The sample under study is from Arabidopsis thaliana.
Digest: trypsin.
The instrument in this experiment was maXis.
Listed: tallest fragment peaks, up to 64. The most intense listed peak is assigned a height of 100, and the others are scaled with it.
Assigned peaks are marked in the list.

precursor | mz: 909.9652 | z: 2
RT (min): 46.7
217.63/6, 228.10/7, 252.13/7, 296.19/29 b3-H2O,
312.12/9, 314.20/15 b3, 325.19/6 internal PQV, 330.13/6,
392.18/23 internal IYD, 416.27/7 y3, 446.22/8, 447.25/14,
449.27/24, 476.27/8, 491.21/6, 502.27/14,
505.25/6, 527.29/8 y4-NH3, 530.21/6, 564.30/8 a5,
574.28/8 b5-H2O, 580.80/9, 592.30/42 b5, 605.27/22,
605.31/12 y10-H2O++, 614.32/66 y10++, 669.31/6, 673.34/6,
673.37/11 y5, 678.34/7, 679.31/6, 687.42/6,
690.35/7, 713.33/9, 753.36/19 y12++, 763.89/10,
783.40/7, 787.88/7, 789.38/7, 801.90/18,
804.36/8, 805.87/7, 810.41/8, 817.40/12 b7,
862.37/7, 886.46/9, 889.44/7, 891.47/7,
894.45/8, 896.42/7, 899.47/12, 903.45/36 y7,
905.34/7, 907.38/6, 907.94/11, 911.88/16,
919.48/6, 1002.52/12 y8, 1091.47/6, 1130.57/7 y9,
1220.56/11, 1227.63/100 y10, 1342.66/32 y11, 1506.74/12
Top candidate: LSIYDPQVTEEQIQR
Match confidence: 50%
Close rivals: ISIYDPQVTEEQIQR [50%]
Observed mass: 1817.916 Da